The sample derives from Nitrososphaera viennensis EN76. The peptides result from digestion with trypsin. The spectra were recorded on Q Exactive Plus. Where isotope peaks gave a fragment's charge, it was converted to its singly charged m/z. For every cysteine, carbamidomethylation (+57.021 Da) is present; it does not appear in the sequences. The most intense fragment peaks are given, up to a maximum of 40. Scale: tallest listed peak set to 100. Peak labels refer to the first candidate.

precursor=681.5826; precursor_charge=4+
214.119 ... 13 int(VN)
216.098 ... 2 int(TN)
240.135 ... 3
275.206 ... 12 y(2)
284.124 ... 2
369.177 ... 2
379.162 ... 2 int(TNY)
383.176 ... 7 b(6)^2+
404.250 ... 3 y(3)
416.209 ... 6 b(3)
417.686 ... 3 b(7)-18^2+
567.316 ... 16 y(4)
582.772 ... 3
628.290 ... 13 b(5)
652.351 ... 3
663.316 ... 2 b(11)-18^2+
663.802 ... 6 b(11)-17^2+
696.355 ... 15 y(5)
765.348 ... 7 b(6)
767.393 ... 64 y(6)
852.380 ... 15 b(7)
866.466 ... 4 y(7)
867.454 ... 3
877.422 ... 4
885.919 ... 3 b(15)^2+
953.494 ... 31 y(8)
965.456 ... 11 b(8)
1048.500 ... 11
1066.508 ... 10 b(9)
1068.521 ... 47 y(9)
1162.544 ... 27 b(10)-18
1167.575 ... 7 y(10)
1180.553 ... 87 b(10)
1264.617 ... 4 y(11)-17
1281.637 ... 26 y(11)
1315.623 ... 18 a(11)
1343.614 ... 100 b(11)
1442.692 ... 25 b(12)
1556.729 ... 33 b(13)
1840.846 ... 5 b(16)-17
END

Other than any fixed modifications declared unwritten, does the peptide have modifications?
Modifications to report: none.

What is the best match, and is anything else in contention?
RMQPDHSITNYVNVDSVAEYEKK
Certainty: confident

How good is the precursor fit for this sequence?
Using the theoretical m/z of 681.5828, one obtains an error of -0.3 ppm.

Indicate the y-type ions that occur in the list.
y2, y3, y4, y5, y6, y7, y8, y9, y10 and y11.